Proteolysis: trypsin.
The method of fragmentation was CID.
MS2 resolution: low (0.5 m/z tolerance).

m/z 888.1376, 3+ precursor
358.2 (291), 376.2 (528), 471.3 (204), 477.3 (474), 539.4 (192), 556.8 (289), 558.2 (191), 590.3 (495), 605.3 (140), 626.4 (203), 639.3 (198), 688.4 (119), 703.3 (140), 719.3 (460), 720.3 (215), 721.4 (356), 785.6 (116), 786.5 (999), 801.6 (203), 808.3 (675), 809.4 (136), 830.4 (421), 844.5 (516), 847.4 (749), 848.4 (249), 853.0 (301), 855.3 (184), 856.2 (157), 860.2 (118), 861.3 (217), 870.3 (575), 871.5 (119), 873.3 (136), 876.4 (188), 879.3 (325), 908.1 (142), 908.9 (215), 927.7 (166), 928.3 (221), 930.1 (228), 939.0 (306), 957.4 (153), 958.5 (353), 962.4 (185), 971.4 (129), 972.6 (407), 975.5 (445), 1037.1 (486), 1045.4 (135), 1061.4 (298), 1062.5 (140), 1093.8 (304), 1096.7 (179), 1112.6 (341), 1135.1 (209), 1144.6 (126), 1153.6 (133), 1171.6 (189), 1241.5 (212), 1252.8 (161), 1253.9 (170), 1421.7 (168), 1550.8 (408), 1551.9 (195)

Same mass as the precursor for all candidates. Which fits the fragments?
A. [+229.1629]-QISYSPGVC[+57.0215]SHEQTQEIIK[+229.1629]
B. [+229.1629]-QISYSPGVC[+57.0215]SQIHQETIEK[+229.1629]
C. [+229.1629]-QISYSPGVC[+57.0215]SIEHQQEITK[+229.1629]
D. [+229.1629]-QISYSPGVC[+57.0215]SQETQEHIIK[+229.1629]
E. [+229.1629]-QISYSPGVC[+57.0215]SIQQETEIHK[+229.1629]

Answer: C
Number of matched b and y ions: 13 for A, 18 for B, 28 for C, 13 for D and 18 for E.

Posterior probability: 0.99
Explained peaks:
376.2,y1
477.3,y2
590.3,y3
719.3,y4
847.4,y5
975.5,y6
1112.6,y7
556.8,y7++
1241.5,y8
801.6,y11++
879.3,y13++
928.3,y14++
971.4,y15++
1096.7,y17++
358.2,b1
471.3,b2
558.2,b3
808.3,b5
962.4,b7
1061.4,b8
1421.7,b11
1550.8,b12
844.5,b13++
908.9,b14++
972.6,b15++
1037.1,b16++
1093.8,b17++
830.4,y5-NH3
703.3,b4-H2O
1135.1,b18-H2O++
721.4,b4 or y10++
720.3,y4 13C
809.4,b5 13C
848.4,y5 13C
1062.5,b8 13C
1551.9,b12 13C